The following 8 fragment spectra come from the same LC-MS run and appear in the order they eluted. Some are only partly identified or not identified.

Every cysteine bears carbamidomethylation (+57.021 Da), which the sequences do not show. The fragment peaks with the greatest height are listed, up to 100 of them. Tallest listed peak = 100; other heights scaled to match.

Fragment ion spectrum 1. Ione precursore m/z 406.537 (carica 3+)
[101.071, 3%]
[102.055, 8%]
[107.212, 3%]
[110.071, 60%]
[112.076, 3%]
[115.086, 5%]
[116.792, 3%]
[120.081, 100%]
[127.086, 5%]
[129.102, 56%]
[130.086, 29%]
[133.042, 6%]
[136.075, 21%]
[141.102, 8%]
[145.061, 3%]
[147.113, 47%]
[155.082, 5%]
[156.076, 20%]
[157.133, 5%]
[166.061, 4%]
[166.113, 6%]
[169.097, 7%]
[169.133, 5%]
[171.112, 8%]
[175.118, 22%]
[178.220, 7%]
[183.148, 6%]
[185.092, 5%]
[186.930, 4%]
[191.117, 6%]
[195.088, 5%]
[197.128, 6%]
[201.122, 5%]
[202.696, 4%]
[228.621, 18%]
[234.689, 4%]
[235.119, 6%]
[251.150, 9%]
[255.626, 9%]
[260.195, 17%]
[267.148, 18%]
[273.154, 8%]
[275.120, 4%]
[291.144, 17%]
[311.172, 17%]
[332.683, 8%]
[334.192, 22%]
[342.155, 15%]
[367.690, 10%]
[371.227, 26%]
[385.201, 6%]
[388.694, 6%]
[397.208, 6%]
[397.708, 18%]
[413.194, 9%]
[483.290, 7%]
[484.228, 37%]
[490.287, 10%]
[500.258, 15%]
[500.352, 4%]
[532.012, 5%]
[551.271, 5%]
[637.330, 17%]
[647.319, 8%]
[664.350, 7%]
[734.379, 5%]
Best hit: no confident match

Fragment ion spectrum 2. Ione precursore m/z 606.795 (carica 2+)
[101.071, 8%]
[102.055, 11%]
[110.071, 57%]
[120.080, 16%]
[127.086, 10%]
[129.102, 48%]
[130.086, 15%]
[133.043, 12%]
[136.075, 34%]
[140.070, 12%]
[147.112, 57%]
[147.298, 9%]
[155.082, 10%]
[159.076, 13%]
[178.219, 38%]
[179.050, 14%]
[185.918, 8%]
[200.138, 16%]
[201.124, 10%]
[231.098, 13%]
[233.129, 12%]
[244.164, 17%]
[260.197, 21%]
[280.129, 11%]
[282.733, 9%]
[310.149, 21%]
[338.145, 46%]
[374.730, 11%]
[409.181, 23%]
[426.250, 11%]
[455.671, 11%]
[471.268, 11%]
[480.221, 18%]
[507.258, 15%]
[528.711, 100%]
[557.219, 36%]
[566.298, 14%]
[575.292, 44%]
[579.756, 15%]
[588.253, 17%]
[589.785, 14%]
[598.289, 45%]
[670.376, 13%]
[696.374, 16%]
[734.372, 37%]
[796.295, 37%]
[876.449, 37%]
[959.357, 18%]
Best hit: unknown

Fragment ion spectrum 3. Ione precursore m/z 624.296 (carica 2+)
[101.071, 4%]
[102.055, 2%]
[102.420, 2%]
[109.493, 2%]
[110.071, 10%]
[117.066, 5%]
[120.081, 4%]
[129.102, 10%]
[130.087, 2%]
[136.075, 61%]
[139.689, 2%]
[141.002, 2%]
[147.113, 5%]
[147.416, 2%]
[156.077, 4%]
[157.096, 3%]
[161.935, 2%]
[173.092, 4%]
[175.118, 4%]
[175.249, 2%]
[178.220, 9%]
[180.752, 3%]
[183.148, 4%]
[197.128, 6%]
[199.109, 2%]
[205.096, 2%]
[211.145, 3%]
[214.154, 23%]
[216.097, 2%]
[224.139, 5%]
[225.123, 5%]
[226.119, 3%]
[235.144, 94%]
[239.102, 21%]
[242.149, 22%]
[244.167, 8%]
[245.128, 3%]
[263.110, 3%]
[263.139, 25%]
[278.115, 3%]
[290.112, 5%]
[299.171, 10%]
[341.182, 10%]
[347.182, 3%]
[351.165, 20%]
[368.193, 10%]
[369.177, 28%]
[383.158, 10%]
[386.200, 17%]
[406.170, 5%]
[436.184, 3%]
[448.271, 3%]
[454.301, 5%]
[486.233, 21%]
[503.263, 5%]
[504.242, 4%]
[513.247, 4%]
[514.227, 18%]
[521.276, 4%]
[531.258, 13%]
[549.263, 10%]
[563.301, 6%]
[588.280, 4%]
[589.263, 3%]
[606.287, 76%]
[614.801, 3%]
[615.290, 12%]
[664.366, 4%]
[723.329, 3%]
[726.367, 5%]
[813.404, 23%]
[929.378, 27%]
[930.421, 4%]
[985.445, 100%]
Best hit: none found

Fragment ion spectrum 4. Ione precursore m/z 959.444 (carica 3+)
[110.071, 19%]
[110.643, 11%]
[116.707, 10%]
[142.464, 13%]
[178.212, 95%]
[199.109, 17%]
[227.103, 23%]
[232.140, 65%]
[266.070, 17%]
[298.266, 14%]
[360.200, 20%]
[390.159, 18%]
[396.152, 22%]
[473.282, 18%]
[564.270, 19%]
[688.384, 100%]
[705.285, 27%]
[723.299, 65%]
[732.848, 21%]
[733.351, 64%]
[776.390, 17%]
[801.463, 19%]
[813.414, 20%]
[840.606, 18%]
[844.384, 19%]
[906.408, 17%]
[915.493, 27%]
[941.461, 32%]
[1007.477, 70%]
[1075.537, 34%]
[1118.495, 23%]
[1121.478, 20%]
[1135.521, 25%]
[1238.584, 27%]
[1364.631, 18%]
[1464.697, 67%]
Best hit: unknown

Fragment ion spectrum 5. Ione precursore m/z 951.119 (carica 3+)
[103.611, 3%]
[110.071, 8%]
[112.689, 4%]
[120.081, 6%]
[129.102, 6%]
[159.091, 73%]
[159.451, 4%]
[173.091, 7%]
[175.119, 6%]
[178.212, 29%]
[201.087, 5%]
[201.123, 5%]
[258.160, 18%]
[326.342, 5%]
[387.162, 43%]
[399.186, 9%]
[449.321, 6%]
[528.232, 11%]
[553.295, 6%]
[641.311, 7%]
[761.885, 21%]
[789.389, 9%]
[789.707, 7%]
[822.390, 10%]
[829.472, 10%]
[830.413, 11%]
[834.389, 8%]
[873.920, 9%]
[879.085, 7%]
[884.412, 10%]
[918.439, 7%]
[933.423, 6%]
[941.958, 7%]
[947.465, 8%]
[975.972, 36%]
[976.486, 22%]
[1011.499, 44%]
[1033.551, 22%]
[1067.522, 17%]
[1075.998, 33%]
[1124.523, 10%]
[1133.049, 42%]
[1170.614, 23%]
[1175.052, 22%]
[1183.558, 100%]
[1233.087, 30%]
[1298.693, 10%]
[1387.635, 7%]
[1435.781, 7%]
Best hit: AEWVTNEAGFSHSHQHGFGLLNAWR
Reliability: confident
Other contenders: nothing close
Monoisotopic mass: 2850.3375 Da
Interpreted peaks: y21^2+ 1183.558, immonium W 159.091, y18^2+ 1011.499, b3 387.162, y20^2+ 1133.049, y17^2+ 975.972, y19^2+ 1075.998, y22^2+ 1233.087, y10 1170.614, y17^2+ isotope 976.486, y21-NH3^2+ 1175.052, y9 1033.551, y13^2+ 761.885, y19-NH3^2+ 1067.522, y14^2+ 830.413, y22^3+ 822.390, y7 829.472, y23^3+ 884.412, y11 1298.693, y20-NH3^2+ 1124.523, y15^2+ 873.920, y16^2+ 947.465, immonium H 110.071, y11-NH3^2+ 641.311, a2 173.091, immonium F 120.081, y1 175.119, internal VT 201.123, b2 201.087

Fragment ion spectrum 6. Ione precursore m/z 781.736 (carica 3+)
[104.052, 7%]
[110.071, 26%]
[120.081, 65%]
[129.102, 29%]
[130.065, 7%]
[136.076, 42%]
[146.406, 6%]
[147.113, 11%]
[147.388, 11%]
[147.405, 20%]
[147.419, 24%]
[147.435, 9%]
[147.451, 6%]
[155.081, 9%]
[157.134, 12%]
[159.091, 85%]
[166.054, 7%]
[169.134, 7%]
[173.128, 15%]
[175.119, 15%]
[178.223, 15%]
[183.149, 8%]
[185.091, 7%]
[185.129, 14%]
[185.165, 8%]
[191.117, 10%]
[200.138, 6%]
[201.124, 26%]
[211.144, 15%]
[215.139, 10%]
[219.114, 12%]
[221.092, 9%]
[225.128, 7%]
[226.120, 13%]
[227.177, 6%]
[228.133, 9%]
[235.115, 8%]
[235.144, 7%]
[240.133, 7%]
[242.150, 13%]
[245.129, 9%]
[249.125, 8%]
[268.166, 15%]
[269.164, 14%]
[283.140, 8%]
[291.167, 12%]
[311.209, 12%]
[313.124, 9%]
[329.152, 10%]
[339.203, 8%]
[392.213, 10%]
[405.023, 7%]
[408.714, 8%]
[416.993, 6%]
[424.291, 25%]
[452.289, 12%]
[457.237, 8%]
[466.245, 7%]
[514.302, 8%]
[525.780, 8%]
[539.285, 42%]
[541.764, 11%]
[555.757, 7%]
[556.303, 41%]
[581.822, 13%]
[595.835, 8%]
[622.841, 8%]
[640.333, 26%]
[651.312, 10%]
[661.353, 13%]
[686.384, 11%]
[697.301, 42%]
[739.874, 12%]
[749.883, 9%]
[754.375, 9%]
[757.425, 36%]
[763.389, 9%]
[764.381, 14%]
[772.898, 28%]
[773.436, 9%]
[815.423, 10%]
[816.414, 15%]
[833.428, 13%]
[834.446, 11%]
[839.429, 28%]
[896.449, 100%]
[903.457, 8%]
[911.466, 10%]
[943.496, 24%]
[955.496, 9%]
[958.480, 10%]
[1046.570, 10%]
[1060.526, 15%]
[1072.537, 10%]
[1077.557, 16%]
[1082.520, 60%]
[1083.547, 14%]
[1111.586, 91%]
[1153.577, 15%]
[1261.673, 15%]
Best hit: none found

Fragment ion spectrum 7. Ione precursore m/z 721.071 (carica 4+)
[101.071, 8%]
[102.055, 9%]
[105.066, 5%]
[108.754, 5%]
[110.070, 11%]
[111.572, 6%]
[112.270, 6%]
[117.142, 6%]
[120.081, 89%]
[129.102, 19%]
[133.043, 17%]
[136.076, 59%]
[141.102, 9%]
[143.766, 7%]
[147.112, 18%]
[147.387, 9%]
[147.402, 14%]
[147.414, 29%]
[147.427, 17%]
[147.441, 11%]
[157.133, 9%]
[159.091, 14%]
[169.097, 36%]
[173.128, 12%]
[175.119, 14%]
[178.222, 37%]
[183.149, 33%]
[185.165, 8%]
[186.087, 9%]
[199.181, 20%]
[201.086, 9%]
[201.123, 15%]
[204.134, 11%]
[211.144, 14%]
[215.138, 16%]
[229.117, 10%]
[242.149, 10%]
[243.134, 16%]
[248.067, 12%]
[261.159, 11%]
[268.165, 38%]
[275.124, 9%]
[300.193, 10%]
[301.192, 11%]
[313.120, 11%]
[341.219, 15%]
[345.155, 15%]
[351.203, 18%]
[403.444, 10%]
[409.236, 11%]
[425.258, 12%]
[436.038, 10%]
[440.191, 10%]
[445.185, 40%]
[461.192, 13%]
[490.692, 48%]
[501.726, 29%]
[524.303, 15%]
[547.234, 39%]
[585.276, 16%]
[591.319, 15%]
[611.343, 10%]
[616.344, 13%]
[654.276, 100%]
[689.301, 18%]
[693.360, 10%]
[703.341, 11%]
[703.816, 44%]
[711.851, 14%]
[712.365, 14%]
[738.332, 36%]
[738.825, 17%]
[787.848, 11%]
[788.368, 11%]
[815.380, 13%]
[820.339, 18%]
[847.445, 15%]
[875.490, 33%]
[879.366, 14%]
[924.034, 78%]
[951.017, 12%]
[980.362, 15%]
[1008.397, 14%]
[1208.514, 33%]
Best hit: HHEGVEMCLVDVPAVAEEFM(ox)SM(ox)FGK
Reliability: confident
Other contenders: nothing close
Monoisotopic mass: 2880.2591 Da
Interpreted peaks: b11^2+ 654.276, immonium F 120.081, b8^2+ 490.692, b12^2+ 703.816, b9^2+ 547.234, internal VPA 268.165, y13^2+ 738.332, y10 1208.514, y1-H2O 129.102, y1 147.112, y3 351.203, b6 689.301, b7 820.339, y13^2+ isotope 738.825, immonium C(cam) 133.043, y5 585.276, b6^2+ 345.155, b8 980.362, y7 879.366, y8 1008.397, y7-CH4SO 815.380, b4 461.192, immonium H 110.070, y2 204.134, b14^2+ 787.848, internal AVA 242.149, y7^2+ 440.191, b2 275.124, immonium E 102.055

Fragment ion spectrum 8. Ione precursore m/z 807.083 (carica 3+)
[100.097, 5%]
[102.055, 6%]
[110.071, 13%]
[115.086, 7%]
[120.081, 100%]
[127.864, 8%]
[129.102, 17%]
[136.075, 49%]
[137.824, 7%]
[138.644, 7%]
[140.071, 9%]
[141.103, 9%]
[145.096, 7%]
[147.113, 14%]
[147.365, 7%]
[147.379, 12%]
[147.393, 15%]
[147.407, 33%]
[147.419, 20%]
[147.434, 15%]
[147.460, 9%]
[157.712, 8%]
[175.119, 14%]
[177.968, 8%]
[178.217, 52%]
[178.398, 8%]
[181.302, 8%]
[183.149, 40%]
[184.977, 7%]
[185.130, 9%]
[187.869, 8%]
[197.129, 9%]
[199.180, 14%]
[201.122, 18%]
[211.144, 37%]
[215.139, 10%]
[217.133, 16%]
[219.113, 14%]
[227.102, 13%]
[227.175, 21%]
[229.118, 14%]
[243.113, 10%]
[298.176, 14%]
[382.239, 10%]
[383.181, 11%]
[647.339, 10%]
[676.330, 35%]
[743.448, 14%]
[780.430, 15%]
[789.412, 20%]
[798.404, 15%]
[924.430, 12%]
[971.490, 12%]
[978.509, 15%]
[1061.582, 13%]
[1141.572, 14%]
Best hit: no reliable match

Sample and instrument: Fragmentation by HCD; spectra measured on Orbitrap Fusion ETD. These are synthetic peptides, not a digest.